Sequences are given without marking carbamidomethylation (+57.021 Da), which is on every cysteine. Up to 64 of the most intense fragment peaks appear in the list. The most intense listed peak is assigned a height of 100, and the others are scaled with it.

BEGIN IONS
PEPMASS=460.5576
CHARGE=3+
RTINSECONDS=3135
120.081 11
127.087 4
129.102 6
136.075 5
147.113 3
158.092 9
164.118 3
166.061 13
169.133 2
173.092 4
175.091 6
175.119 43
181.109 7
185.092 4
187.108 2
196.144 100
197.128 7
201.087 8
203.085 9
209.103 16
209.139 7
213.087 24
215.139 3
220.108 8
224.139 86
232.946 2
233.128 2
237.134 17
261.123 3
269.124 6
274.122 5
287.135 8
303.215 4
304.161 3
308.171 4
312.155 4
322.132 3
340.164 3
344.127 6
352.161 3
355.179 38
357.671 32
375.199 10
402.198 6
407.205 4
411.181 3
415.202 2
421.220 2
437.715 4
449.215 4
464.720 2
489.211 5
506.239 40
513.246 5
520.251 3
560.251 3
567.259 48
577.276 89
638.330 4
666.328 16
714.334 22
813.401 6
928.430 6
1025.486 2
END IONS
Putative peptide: unknown
Measured neutral mass: 1378.651 Da

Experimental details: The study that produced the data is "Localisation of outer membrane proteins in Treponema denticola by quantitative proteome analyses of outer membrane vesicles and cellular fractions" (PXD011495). The sample was taken from Treponema denticola ATCC 35405. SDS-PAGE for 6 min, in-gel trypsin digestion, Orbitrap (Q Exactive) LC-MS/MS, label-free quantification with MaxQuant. Sample conditions: strain: ATCC 35405. Cleavage enzyme: trypsin. MS instrument: Q Exactive.